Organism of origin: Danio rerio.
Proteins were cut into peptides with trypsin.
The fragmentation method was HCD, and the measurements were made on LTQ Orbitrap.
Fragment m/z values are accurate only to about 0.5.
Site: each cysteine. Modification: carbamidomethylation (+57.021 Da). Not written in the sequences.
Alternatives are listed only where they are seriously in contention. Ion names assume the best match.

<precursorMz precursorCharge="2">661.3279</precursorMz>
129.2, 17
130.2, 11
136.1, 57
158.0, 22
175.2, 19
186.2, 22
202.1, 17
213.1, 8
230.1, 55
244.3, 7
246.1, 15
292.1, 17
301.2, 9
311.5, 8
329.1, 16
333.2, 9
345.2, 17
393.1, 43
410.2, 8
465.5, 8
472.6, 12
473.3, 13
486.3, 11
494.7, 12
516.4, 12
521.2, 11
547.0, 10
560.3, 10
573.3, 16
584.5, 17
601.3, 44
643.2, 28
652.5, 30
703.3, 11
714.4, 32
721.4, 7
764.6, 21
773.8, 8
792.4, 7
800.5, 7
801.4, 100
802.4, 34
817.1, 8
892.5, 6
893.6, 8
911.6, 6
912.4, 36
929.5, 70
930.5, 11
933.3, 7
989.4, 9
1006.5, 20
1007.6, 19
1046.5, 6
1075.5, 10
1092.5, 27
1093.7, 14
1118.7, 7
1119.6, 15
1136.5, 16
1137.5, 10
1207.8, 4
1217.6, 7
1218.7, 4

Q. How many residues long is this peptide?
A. Peptide length = 11 residues.

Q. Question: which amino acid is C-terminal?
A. R, that is, arginine.

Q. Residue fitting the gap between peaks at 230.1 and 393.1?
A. The match is tyrosine (Y): gap 163.0, residue mass 163.1.

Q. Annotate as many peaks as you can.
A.
  175.2 y1+ +R
  246.1 y2+ +A
  345.2 y3+ +V
  473.3 y4+ +Q
  601.3 y5+ +Q
  301.2 y5++
  714.4 y6+ +L
  801.4 y7+ +S
  929.5 y8+ +Q
  465.5 y8++
  1092.5 y9+ +Y
  547.0 y9++
  1207.8 y10+ +D
  230.1 b2+ +ND
  393.1 b3+ +Y
  521.2 b4+ +Q
  721.4 b6+ +SL
  158.0 y1-NH3+
  911.6 y8-H2O+
  912.4 y8-NH3+
  1075.5 y9-NH3+
  213.1 b2-NH3+
  703.3 b6-H2O+
  202.1 a2+
  652.5 parent-H2O++
  136.1 Imm-Y
  802.4 y7+ isotope
  930.5 y8+ isotope

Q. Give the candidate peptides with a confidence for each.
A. NDYQSLQQVAR
Confidence in the match: 99%

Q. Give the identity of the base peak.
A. The peak at m/z 801.4 is assigned to y7+, which represents the last 7 residues (SLQQVAR), charge 1+.

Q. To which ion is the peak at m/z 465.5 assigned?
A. That peak, m/z 465.5, is y8++: the last 8 residues (QSLQQVAR), charge 2+.